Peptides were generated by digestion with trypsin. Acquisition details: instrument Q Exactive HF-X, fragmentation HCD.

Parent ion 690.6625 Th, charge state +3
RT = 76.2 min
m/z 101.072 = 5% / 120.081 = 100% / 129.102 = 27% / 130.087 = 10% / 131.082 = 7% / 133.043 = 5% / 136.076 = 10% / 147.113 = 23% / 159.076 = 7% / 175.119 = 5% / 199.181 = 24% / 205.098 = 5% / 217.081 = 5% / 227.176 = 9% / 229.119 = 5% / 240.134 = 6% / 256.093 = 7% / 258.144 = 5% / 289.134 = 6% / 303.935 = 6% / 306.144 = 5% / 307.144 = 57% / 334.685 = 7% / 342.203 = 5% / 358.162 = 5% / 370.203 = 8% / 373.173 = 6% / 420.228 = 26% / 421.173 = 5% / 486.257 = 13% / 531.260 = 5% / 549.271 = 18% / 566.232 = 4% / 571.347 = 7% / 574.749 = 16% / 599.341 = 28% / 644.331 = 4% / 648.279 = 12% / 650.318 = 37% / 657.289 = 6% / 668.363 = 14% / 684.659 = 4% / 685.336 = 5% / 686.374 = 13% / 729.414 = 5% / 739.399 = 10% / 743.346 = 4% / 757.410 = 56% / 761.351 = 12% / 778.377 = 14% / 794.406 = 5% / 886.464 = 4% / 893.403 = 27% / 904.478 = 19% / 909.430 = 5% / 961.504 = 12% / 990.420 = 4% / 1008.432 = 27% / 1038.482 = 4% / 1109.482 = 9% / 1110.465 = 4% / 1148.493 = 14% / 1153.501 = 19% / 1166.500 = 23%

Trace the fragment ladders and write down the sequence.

Converting the precursor at m/z 690.6625 (3+) to neutral mass gives 2068.966 Da.

Beginning at water plus a proton (19.018), read the y ions from the C-terminus:
y1 147.113: +128.095 = K
y2 307.144: +160.031 = C(+57.02)
y3 420.228: +113.084 = L/I
y4 549.271: +129.043 = E
y5 650.318: +101.047 = T
y6 778.377: +128.059 = Q
y7 893.403: +115.026 = D
y8 1008.432: +115.029 = D
y9 1109.482: +101.050 = T
y10 1166.500: +57.018 = G
From the final y ion to the whole peptide (MH+): 903.47 = unidentified residues

From the N-terminus, the b series, with one proton (1.007) as its origin:
b2 258.144: +257.137 = tentatively E + K, or R + T, order unknown
b3 373.173: +115.029 = D
b4 486.257: +113.084 = L/I
b5 599.341: +113.084 = L/I
b6 686.374: +87.033 = S
b7 757.410: +71.036 = A
b8 904.478: +147.068 = F
b9 961.504: +57.026 = G

From these steps alone: <gap 257.137>DLLSAFGTDDQTELC[Carbamidomethyl]K. I and L are not distinguished.

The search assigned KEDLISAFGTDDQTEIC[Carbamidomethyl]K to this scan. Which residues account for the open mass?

KE accounts for the 257.137 gap (calc. 257.138).
Total: 2068.962 Da calculated, 2068.966 Da from the precursor.

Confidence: 0.99
Interpreted peaks: 147.11 is y1, 307.14 is y2, 420.23 is y3, 549.27 is y4, 650.32 is y5, 778.38 is y6, 893.40 is y7, 1008.43 is y8, 1109.48 is y9, 1166.50 is y10, 657.29 is y11++, 258.14 is b2, 373.17 is b3, 486.26 is b4, 599.34 is b5, 686.37 is b6, 757.41 is b7, 904.48 is b8, 961.50 is b9, 761.35 is b14++, 129.10 is y1-H2O, 130.09 is y1-NH3, 289.13 is y2-H2O, 531.26 is y4-H2O, 990.42 is y8-H2O, 1148.49 is y10-H2O, 574.75 is y10-H2O++, 648.28 is y11-H2O++, 240.13 is b2-H2O, 668.36 is b6-H2O, 334.69 is b6-H2O++, 739.40 is b7-H2O, 370.20 is b7-H2O++, 886.46 is b8-H2O, 571.35 is a5, 729.41 is a7, 684.66 is parent-H2O+++, 131.08 is internal SA-CO, 159.08 is internal SA, 205.10 is internal FG, 217.08 is internal TD, 229.12 is internal DL, 306.14 is internal SAF, 358.16 is internal EDL, 421.17 is internal FGTD, 101.07 is imm(Q), 120.08 is imm(F), 133.04 is imm(C(cam))
Probable co-eluting peptide: IIDEDFELTER, 2+, precursor 690.34. Ions: 175.12 is y1, 227.18 is b2, 342.20 is b3, 794.41 is y6, 909.43 is y7, 1038.48 is y8, 1153.50 is y9